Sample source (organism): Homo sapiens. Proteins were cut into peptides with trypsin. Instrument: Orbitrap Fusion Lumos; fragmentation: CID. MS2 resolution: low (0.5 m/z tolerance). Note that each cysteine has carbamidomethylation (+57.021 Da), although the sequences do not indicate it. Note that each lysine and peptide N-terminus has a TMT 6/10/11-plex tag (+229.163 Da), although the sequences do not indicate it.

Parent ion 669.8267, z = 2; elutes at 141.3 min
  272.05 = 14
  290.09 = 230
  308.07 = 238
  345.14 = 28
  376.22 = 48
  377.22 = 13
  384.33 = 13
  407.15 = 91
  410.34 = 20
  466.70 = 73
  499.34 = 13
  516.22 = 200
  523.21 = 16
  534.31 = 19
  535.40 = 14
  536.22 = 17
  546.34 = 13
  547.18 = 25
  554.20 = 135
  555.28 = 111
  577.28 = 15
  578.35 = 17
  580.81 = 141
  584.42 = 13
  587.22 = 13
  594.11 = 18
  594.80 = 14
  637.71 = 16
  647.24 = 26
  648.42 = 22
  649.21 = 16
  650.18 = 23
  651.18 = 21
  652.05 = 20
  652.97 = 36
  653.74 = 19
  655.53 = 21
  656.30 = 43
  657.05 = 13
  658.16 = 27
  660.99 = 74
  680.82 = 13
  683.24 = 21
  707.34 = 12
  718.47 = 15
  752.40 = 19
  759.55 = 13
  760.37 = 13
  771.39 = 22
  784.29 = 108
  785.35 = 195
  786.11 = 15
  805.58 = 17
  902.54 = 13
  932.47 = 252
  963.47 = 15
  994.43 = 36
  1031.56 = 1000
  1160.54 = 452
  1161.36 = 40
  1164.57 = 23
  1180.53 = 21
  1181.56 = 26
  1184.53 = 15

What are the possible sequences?
DPITEFVEC 99%

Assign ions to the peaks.
y(2) +EC 308.07
y(3) +V 407.15
y(4) +F 554.20
y(5) +E 683.24
y(6) +T 784.29
y(8) +PI 994.43
b(1) +D 345.14
b(3) +PI 555.28
b(4) +T 656.30
b(5) +E 785.35
b(6) +F 932.47
b(7) +V 1031.56
b(8) +E 1160.54
y(2)-H2O 290.09
prec-H2O²⁺ 660.99
b(8) 13C 1161.36

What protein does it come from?
Eukaryotic translation initiation factor 3 subunit E (EIF3E, P60228), residues 290 to 298.

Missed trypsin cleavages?
There are none.